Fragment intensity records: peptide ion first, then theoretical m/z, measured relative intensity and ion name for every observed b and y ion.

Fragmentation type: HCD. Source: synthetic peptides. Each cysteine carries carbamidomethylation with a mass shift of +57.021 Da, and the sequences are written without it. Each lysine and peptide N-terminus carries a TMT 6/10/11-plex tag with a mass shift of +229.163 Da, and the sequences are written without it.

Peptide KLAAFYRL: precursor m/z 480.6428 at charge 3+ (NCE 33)
132.102 14 y1
288.203 3 y2
294.218 25 b1 2+
350.760 30 b2 2+
386.278 40 b3 2+
421.797 49 b4 2+
451.266 4 y3
495.331 100 b5 2+
576.863 39 b6 2+
598.335 4 y4
669.372 14 y5
740.409 20 y6
853.493 11 y7

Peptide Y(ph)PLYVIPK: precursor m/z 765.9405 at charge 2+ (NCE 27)
376.276 5 y1
473.200 50 b1
473.328 100 y2
529.844 1 y7 2+
586.413 19 y3
683.337 6 b3
685.481 8 y4
846.400 8 b4
848.544 4 y5
945.468 13 b5
1058.552 30 b6

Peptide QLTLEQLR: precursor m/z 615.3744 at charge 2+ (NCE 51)
175.119 75 y1
288.203 10 y2
358.229 100 b1
416.262 15 y3
471.313 53 b2
545.304 3 y4
572.361 54 b3
658.388 3 y5
685.445 13 b4
759.436 3 y6
814.487 6 b5
872.520 2 y7

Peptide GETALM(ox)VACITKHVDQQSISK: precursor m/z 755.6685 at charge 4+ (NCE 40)
287.192 9 b1
376.276 55 y1
416.234 8 b2
463.308 62 y2
517.282 18 b3
576.392 21 y3
588.319 89 b4
635.851 5 y9 2+
663.424 44 y4
701.403 100 b5
791.482 14 y5
811.452 6 y17 3+
814.480 9 y10 2+
848.439 39 b6
865.004 18 y11 2+
875.486 6 b12 2+
919.541 18 y6
921.546 12 y12 2+
944.015 3 b13 2+
947.507 11 b7
1001.561 18 y13 2+
1018.544 14 b8
1034.568 27 y7
1037.080 15 y14 2+
1133.636 11 y8
1270.695 6 y9

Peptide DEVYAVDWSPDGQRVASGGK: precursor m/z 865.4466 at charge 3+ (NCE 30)
345.197 14 b1
376.276 3 y1
433.297 2 y2
452.282 2 y7 2+
474.240 18 b2
490.319 4 y3
544.822 100 y9 2+
573.308 15 b3
577.351 6 y4
648.388 8 y5
650.862 7 y11 2+
694.378 4 y12 2+
736.371 12 b4
747.456 7 y6
787.418 59 y13 2+
807.409 14 b5
844.931 8 y14 2+
894.466 5 y15 2+
906.477 8 b6
924.442 2 b14 2+
929.984 7 y16 2+
1011.516 9 y17 2+
1021.504 27 b7
1061.050 4 y18 2+
1088.637 3 y9
1125.571 4 y19 2+
1207.583 2 b8
1294.615 3 b9
1300.717 2 y11
1506.695 5 b11
1573.828 1 y13

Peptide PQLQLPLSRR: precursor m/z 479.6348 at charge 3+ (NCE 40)
175.119 61 y1
209.630 1 y3 2+
314.698 24 y5 2+
327.223 1 b1
331.220 2 y2
371.240 3 y6 2+
418.252 5 y3
455.282 100 b2
531.336 5 y4
555.841 2 y9 2+
568.366 70 b3
628.389 28 y5
631.893 4 b9 2+
696.424 49 b4
741.473 4 y6
809.508 9 b5
869.532 2 y7
982.616 2 y8
1110.674 2 y9

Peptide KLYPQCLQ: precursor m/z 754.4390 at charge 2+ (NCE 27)
147.076 15 y1
260.160 8 y2
420.191 9 y3
480.818 2 b4 2+
544.847 15 b5 2+
548.250 1 y4
587.428 10 b1
624.862 70 b6 2+
645.302 32 y5
681.404 100 b7 2+
700.512 11 b2
808.366 5 y6
863.576 33 b3
1088.687 6 b5
1248.718 3 b6
1361.802 3 b7

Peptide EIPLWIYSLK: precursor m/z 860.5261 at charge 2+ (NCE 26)
359.213 30 b1
376.276 25 y1
472.297 100 b2
489.360 9 y2
569.350 3 b3
576.392 14 y3
624.881 6 y8 2+
681.423 10 y9 2+
682.434 13 b4
739.455 23 y4
852.539 19 y5
868.513 15 b5
981.597 14 b6
1038.619 15 y6
1144.660 7 b7
1151.703 3 y7
1231.692 7 b8
1248.755 93 y8
1344.776 3 b9
1361.839 10 y9